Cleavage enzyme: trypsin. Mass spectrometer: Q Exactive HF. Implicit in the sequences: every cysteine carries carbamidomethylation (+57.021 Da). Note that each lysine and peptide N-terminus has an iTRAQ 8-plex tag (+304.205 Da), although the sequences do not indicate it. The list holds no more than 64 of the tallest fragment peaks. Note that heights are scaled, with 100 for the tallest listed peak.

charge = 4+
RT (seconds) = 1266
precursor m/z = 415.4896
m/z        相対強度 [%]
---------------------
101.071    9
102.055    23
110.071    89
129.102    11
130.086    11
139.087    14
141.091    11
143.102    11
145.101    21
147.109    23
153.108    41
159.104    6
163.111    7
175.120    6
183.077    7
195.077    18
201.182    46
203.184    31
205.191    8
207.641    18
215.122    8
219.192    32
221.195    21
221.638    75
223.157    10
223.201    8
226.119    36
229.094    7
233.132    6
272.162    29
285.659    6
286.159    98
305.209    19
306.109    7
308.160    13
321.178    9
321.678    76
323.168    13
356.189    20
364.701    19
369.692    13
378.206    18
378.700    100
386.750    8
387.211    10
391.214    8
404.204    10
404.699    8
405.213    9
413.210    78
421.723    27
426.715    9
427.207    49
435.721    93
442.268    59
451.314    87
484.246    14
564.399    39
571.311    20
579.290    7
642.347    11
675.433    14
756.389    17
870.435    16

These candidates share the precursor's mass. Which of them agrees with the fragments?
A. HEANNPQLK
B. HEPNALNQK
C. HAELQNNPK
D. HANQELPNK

A.

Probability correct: 99%
Assignments: {"imm Q": 101.071, "imm E": 102.055, "imm H": 110.071, "b1(2+)": 221.638, "int PQ": 226.119, "b2(2+)": 286.159, "whole tag": 305.209, "b3(2+)": 321.678, "b4-18(2+)": 369.692, "b4(2+)": 378.700, "b5-18(2+)": 426.715, "b5-17(2+)": 427.207, "b5(2+)": 435.721, "b1": 442.268, "y1": 451.314, "b6(2+)": 484.246, "y2": 564.399, "b2": 571.311, "b3": 642.347, "y3-17": 675.433, "b4": 756.389, "b5": 870.435}